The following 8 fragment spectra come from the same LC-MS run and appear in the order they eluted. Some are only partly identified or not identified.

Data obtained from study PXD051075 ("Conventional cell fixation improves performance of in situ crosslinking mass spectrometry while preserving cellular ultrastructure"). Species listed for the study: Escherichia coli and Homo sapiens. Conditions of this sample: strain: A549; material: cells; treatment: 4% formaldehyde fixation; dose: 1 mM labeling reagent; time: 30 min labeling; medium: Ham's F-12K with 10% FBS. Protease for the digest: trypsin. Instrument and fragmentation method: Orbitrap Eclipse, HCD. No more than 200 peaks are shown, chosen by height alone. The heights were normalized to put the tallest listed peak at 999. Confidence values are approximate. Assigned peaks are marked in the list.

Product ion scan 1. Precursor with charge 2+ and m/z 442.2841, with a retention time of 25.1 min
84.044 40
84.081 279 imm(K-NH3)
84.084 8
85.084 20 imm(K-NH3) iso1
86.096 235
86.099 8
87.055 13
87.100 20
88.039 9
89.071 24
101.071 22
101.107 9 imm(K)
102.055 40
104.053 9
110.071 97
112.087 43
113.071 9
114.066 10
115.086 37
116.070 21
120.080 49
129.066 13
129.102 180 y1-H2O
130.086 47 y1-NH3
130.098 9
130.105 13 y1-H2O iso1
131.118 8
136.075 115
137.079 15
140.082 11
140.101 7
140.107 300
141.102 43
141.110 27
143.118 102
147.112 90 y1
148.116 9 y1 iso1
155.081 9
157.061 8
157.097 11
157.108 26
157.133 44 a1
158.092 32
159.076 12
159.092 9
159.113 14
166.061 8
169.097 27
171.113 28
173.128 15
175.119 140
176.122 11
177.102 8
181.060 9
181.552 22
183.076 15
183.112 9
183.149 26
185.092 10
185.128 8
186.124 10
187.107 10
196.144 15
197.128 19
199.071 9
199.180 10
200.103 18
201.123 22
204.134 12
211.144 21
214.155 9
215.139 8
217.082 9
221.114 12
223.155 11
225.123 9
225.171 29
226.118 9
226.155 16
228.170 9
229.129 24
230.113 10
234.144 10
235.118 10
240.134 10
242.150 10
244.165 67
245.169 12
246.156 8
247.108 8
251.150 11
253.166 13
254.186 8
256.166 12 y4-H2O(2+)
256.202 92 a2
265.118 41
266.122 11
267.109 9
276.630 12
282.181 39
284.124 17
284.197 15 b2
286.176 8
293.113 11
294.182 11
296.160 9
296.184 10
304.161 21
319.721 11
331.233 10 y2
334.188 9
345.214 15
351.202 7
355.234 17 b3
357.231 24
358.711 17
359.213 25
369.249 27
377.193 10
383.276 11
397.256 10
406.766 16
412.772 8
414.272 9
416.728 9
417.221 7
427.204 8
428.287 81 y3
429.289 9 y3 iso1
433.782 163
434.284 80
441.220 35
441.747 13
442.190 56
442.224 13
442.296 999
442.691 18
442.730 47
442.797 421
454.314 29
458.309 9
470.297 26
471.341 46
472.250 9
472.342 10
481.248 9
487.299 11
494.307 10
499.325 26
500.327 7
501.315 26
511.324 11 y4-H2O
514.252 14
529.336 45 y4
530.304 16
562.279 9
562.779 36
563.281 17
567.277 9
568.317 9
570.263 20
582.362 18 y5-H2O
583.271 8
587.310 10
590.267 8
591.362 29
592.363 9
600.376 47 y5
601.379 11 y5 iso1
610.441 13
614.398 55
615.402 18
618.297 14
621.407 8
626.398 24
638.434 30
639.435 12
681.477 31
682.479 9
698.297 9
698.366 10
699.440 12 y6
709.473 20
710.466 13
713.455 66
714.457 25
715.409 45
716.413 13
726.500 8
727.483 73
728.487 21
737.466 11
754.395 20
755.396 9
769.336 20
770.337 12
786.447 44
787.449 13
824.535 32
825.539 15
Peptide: K(+56.03)VATPK(+56.03)K
How sure: possible

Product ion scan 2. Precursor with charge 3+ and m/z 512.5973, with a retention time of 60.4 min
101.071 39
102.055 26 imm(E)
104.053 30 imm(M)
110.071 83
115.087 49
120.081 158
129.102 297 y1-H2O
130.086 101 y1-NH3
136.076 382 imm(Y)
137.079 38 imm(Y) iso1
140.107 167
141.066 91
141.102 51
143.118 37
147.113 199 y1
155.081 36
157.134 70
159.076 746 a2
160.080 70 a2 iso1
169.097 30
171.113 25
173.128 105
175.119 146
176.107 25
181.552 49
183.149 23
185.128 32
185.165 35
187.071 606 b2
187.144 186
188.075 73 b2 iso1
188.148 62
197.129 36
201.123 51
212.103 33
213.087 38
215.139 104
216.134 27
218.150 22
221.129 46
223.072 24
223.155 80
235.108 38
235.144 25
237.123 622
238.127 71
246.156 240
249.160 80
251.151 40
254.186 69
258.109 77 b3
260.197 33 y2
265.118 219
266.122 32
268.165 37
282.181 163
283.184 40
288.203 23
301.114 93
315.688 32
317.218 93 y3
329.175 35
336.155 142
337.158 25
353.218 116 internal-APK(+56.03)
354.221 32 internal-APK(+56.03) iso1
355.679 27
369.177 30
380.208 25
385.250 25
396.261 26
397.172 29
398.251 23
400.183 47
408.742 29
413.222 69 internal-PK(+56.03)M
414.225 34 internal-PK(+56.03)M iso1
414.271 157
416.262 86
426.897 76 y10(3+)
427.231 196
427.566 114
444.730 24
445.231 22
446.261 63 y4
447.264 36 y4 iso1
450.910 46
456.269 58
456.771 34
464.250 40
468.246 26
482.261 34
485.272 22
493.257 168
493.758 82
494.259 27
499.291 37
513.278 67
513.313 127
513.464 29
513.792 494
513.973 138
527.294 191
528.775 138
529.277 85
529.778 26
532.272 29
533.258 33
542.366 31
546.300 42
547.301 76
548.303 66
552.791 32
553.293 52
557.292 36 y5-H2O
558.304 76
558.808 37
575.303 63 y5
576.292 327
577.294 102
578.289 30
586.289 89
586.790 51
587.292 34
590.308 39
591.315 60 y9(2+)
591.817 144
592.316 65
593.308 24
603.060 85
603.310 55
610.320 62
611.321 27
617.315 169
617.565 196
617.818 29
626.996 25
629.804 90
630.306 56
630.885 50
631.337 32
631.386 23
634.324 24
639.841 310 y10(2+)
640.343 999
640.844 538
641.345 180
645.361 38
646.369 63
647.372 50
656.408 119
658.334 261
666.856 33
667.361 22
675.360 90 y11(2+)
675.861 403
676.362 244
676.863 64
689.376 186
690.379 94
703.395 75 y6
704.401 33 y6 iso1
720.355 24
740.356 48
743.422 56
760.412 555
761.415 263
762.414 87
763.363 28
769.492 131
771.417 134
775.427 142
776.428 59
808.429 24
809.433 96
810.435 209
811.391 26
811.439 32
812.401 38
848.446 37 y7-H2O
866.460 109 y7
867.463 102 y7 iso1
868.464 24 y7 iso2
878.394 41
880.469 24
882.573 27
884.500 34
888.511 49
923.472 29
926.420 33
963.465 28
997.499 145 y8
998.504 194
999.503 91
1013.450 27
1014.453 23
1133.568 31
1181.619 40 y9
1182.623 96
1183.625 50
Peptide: DAAPK(+56.03)MYKEEGLK
How sure: probable

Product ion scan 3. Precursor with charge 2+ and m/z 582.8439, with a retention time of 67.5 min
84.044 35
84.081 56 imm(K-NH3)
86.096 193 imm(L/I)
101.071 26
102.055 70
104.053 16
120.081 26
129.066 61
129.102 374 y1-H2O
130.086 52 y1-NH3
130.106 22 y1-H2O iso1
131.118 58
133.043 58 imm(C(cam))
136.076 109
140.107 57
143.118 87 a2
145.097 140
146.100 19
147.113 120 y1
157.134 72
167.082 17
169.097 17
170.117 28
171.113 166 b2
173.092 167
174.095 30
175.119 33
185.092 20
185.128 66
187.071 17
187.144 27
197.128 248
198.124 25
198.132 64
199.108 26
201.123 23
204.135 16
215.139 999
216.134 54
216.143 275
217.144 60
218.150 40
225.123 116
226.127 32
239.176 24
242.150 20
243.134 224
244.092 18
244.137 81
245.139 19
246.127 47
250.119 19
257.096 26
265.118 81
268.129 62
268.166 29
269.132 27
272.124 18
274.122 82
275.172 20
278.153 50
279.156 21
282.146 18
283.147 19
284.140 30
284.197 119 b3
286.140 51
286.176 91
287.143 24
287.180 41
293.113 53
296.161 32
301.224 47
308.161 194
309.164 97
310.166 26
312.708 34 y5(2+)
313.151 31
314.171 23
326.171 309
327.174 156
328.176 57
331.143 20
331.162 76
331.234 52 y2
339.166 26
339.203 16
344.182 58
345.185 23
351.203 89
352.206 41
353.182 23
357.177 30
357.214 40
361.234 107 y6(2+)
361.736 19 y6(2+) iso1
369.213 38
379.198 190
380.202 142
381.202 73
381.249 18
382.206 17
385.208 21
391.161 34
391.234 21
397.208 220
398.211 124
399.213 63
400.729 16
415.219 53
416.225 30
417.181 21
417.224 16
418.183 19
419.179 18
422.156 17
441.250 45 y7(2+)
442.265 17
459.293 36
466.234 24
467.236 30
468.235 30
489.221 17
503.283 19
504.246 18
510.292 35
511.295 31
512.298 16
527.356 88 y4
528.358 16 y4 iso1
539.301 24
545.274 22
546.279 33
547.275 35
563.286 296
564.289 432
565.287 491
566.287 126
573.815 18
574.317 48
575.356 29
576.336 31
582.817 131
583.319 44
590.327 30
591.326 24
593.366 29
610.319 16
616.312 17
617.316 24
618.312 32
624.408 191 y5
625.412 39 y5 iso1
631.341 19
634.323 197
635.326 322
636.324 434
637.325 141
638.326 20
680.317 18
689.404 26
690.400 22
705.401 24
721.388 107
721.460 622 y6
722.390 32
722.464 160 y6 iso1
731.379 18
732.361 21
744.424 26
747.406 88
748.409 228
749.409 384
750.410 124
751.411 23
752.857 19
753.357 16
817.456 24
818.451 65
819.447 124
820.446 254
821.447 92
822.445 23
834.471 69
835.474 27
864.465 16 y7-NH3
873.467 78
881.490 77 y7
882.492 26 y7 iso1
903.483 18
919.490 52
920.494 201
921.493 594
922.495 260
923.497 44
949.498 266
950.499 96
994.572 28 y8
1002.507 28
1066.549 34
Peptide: AVLC(+57.02)PPPVK(+56.03)K
How sure: probable

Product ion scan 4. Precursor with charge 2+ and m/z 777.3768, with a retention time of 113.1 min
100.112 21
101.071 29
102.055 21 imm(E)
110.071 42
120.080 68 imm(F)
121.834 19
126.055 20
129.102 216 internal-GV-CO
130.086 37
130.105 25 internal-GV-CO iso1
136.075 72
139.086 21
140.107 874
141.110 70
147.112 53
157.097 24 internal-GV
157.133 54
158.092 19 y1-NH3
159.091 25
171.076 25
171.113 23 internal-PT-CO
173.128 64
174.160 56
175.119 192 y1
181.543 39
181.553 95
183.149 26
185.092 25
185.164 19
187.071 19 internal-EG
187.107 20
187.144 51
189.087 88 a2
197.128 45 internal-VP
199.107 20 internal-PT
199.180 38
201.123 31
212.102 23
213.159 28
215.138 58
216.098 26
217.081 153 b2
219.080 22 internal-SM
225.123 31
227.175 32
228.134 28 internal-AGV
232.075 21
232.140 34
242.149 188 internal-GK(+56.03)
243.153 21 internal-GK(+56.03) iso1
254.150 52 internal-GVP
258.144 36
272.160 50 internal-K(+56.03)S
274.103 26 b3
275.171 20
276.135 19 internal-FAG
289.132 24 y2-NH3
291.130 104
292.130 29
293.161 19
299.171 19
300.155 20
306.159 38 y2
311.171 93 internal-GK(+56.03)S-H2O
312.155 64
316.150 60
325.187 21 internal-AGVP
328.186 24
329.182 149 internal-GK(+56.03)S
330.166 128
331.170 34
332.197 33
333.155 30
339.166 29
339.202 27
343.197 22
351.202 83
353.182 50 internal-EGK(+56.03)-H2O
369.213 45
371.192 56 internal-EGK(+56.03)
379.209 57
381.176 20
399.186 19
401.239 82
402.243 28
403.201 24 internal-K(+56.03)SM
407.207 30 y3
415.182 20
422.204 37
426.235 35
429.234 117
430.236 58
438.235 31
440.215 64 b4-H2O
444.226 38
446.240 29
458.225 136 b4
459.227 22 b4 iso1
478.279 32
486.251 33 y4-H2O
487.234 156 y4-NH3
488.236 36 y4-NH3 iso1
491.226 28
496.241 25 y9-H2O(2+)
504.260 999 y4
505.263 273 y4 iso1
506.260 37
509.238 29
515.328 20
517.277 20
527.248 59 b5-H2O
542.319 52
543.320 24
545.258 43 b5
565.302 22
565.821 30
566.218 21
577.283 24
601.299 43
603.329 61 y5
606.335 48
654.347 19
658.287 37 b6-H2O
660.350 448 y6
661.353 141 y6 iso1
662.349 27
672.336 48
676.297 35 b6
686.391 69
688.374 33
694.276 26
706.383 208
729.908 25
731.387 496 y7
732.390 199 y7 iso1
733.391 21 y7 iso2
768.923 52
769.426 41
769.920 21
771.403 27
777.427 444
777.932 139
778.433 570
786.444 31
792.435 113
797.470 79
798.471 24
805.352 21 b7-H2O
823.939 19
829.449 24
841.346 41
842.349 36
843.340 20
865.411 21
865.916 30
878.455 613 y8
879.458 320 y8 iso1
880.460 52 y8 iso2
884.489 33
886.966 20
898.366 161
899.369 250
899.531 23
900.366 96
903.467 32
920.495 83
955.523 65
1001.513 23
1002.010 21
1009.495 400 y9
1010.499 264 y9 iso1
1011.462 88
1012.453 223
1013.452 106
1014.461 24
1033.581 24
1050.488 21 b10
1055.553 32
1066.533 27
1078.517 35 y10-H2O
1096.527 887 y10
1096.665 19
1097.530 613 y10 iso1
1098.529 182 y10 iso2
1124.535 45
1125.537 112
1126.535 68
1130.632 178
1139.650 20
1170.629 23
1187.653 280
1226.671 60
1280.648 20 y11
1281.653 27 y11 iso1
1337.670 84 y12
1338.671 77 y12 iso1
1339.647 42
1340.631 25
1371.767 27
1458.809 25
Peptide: SEGK(+56.03)SMFAGVPTMR
How sure: probable

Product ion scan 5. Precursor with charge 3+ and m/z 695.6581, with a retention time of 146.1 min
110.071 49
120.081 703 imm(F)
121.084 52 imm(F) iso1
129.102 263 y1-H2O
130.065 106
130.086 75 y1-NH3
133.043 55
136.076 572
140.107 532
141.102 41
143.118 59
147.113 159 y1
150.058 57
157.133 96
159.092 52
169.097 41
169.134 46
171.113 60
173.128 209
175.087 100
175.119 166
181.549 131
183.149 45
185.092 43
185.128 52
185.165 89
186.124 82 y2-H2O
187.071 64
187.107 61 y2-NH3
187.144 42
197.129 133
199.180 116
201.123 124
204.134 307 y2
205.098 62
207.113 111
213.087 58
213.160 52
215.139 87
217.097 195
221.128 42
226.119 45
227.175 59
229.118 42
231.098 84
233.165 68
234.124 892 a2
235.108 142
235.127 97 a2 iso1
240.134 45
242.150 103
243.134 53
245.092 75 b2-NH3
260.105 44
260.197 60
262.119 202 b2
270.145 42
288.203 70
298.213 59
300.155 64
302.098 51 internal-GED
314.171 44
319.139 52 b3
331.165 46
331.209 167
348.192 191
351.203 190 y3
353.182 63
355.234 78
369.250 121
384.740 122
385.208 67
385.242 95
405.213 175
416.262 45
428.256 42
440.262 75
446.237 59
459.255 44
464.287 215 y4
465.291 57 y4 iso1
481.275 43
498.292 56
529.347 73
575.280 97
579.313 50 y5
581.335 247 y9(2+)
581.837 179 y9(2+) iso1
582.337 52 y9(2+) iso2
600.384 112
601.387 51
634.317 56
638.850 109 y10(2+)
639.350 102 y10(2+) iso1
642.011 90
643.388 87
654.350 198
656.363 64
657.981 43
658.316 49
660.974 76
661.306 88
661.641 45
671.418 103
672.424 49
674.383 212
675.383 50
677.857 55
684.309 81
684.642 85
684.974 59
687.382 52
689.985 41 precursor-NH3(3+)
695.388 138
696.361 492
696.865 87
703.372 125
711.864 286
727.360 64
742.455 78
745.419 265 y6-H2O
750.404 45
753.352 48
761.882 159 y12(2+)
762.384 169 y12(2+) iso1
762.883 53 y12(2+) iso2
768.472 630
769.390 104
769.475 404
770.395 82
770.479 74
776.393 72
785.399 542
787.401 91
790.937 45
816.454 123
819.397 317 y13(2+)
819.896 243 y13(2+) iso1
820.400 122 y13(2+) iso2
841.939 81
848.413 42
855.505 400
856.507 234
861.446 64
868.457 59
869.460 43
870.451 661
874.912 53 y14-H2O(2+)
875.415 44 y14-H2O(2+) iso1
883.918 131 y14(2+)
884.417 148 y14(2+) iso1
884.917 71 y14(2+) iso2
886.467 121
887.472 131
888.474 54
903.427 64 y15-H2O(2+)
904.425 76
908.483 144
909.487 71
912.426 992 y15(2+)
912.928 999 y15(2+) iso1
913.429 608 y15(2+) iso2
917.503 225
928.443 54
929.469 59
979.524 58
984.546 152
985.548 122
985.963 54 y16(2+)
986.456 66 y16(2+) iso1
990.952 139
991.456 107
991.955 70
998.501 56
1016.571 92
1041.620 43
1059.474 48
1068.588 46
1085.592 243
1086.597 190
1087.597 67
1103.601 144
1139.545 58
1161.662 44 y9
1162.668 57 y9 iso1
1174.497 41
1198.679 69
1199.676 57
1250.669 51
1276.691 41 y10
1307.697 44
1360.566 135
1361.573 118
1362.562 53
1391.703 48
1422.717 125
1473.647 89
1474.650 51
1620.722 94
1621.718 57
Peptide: NFGEDMDDERLK(+56.03)DLFGK
How sure: probable

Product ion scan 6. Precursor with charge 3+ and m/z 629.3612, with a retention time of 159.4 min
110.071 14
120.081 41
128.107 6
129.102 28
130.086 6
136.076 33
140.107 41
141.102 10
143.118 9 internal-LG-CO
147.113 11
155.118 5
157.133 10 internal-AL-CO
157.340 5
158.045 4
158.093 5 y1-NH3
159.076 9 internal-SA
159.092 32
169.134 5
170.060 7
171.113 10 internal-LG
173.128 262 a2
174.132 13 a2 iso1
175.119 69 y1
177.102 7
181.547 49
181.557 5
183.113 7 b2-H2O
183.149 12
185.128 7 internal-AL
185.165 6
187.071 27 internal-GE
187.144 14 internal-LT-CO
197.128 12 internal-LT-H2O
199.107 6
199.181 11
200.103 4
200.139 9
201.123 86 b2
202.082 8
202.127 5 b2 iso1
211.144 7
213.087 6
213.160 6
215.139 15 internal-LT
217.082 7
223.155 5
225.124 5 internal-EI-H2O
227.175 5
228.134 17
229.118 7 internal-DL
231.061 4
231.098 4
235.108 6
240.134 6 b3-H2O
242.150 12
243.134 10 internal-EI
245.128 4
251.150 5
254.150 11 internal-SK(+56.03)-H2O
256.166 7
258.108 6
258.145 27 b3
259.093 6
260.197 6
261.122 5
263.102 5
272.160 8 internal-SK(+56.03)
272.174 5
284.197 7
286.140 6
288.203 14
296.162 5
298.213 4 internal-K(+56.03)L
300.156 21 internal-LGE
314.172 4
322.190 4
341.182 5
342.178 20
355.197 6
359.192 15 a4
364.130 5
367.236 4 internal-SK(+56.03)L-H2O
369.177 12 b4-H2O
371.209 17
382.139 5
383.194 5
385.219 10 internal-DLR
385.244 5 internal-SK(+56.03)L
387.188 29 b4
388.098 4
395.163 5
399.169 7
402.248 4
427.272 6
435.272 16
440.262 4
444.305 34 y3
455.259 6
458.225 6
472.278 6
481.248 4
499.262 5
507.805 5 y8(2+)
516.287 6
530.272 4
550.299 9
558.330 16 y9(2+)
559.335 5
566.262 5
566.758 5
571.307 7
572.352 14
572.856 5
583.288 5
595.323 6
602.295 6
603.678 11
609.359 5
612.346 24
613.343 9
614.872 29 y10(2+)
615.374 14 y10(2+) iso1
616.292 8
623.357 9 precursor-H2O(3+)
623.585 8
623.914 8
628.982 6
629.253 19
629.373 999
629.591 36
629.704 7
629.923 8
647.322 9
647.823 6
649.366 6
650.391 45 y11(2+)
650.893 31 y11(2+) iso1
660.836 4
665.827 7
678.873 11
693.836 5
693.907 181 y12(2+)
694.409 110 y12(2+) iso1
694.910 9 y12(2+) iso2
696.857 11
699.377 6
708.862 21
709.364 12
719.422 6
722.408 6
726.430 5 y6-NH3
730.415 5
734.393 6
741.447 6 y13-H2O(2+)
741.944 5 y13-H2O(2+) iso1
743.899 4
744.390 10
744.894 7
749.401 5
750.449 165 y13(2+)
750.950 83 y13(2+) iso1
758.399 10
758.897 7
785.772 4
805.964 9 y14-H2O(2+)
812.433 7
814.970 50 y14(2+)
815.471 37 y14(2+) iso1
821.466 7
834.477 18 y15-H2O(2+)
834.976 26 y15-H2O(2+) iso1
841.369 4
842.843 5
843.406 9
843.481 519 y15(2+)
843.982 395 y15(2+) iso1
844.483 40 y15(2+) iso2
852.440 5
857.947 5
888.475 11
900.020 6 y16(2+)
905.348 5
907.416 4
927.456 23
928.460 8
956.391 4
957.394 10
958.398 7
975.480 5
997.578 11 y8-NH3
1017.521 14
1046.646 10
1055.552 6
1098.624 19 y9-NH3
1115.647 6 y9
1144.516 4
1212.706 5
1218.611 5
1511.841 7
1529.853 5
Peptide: SLGEISALTSK(+56.03)LADLRR
How sure: probable

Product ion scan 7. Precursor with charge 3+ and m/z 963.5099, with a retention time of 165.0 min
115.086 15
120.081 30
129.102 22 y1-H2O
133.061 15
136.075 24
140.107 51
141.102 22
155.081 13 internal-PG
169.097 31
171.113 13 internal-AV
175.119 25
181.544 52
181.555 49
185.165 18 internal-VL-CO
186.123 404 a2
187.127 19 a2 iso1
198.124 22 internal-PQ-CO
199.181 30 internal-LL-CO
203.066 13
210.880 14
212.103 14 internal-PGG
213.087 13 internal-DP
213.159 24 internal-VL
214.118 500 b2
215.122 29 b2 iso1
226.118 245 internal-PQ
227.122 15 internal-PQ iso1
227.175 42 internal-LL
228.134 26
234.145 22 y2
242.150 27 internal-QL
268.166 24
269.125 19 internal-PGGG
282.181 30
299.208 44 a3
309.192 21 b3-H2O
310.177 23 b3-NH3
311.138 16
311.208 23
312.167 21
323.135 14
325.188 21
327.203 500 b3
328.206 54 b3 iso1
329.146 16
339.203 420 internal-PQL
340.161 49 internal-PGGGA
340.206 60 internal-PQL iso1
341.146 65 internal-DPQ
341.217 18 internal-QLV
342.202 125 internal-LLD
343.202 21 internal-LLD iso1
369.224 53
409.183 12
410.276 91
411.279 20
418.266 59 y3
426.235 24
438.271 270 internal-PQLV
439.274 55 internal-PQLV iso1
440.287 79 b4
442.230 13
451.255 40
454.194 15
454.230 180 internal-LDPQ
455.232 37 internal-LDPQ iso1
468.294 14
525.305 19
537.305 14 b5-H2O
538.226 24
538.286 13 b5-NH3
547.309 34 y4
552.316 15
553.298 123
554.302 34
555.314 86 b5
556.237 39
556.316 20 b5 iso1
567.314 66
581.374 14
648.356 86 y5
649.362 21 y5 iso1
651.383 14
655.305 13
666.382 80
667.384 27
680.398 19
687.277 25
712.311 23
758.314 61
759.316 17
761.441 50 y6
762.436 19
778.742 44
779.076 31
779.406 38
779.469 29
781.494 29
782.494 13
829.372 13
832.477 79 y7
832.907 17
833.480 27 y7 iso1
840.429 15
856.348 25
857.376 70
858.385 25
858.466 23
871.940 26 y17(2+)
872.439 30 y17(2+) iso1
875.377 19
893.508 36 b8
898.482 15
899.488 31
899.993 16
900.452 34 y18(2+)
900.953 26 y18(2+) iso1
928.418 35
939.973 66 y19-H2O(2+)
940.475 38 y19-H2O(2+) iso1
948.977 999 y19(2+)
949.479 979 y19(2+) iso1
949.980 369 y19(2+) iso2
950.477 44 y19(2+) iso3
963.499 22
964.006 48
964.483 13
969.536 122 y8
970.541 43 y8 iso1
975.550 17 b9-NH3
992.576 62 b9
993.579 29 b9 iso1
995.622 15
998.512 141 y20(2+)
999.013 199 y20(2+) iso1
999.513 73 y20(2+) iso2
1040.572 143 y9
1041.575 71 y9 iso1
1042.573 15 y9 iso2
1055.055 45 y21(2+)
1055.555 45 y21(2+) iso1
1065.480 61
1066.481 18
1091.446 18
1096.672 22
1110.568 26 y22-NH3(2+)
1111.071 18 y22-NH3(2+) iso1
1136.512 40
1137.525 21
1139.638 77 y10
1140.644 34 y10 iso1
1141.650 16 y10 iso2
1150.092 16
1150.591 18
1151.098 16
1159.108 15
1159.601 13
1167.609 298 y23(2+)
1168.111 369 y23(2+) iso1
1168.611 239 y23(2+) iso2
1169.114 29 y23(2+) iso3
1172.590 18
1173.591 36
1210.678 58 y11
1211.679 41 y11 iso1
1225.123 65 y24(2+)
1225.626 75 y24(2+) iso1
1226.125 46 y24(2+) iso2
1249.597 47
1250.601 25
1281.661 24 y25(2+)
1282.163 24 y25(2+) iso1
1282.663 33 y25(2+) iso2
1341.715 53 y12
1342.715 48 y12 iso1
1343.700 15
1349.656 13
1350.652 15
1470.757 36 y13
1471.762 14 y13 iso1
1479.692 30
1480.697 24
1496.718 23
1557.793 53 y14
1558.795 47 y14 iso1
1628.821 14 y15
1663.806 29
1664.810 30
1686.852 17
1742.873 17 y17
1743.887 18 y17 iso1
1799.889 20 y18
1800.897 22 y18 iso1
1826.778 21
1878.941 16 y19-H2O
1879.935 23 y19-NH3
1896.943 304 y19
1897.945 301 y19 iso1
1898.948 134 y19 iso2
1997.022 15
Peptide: NVLLDPQLVPGGGASEMAVAHALTEK(+56.03)SK
How sure: probable

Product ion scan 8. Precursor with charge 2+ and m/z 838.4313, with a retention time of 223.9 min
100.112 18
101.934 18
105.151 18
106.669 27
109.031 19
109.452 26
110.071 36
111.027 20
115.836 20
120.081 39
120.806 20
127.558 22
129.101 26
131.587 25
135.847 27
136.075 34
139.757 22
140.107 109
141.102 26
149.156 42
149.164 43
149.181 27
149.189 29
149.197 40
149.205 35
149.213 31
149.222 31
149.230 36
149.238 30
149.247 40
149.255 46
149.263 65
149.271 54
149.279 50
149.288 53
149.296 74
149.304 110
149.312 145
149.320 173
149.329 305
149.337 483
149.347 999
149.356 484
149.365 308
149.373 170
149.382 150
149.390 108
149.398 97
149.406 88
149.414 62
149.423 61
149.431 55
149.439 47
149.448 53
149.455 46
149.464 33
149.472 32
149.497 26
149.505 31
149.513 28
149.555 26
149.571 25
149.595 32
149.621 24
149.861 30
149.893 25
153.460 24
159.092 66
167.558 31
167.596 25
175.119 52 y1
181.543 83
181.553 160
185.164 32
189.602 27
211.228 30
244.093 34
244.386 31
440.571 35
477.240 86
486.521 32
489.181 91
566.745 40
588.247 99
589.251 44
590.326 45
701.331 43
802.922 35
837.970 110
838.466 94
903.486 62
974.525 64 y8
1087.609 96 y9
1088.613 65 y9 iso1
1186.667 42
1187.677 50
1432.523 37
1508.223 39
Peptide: ARC(+57.02)AELEEALQKTR as its M+1 isotope
How sure: unlikely